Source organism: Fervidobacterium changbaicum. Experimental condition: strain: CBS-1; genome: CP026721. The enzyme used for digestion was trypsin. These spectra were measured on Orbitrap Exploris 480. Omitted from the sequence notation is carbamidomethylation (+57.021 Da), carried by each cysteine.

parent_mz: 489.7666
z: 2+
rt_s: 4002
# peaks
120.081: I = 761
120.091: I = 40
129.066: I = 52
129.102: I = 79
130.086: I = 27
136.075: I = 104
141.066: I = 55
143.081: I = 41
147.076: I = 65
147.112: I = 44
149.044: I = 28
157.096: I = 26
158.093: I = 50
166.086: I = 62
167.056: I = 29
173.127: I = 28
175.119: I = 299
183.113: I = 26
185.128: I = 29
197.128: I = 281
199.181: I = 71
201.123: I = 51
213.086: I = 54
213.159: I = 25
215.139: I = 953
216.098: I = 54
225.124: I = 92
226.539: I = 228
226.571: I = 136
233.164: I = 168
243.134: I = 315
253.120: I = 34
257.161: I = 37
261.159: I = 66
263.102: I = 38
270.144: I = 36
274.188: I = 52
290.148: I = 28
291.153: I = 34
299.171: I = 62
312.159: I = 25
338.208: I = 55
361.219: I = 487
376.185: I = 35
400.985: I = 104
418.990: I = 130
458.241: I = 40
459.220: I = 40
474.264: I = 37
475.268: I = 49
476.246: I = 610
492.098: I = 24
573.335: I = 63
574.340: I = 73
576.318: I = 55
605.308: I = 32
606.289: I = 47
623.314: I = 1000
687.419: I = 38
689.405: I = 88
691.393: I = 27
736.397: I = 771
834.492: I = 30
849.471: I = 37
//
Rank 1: ELLFDSVR [secure]
Modified residues: none | Molecular formula: C44H71N11O14 | Matched intensity: 69% | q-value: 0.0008 | Taxon: Fervidobacterium changbaicum | Precursor neutral mass: 977.519 Da
Fragment assignments: y1+ +R at 175.119 | y2+ +V at 274.188 | y3+ +S at 361.219 | y4+ +D at 476.246 | y5+ +F at 623.314 | y5++ at 312.159 | y6+ +L at 736.397 | b2+ +EL at 243.134 | y1-NH3+ at 158.093 | y2-NH3+ at 257.161 | y4-NH3+ at 459.220 | y5-H2O+ at 605.308 | y5-NH3+ at 606.289 | b2-H2O+ at 225.124 | b3-H2O+ at 338.208 | a2+ at 215.139 | int. LF-CO at 233.164 | int. LF at 261.159 | int. FD at 263.102 | int. LFD at 376.185 | imm(F) at 120.081